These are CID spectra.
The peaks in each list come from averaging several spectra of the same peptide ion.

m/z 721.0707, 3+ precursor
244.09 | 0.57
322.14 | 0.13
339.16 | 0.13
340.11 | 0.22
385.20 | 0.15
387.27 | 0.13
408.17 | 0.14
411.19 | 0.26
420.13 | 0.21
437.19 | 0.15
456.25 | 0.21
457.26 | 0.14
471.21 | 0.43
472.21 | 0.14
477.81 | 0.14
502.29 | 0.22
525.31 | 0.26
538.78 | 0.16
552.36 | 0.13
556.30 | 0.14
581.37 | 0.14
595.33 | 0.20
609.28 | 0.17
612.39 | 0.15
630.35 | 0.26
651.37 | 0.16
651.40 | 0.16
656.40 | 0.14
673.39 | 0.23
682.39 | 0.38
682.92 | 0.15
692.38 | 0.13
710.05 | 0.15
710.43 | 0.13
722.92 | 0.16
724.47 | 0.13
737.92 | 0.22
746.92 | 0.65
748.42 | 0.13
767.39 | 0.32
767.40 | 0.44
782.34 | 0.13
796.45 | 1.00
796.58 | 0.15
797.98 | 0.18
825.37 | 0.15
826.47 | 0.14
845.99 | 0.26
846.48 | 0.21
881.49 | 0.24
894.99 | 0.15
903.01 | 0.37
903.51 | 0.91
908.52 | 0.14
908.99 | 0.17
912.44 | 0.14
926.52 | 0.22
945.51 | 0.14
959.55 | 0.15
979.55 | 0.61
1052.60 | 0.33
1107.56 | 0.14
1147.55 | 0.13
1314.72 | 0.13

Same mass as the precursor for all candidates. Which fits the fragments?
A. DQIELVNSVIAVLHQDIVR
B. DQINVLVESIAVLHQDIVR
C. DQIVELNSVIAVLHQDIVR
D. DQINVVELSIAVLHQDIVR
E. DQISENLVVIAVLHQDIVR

Answer: D, DQINVVELSIAVLHQDIVR. Matching the b and y ions to the spectrum gives 8 for A, 11 for B, 9 for C, 13 for D and 8 for E.

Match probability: 99%
Peak annotations:
- y3, 387.27
- y4, 502.29
- y5, 630.35
- y6, 767.40
- y8, 979.55
- y12^2, 682.39
- y13^2, 746.92
- y14^2, 796.45
- y15^2, 845.99
- y16^2, 903.01
- y17^2, 959.55
- b2, 244.09
- b4, 471.21
- y12-18^2, 673.39
- y13-18^2, 737.92
- b3-18, 339.16
- y15^2+i, 846.48